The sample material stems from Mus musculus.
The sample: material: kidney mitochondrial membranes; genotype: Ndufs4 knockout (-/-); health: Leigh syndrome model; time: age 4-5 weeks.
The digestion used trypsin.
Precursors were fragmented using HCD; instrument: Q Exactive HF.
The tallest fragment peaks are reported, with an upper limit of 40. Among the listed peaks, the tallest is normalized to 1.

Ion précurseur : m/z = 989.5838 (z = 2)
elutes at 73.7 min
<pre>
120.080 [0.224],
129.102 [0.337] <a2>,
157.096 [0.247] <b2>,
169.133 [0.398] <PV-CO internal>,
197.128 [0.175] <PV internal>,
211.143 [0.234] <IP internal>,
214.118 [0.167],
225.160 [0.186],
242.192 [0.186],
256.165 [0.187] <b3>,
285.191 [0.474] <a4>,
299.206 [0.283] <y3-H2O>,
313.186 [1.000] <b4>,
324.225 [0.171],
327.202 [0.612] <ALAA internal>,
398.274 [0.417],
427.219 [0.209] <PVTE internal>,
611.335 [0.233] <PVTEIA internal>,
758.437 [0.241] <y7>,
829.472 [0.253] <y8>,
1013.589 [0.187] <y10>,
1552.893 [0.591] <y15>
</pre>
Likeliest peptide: GVVGIPVTEIALAAQELGIK
Match confidence: 90%
Modifications: none
Chemical formula: C90H156N22O27
Precursor mass error: +1.0 ppm
Bonds covered: 7 of 19
Observed mass: 1977.153 Da
Cleavage: one end was not made by the enzyme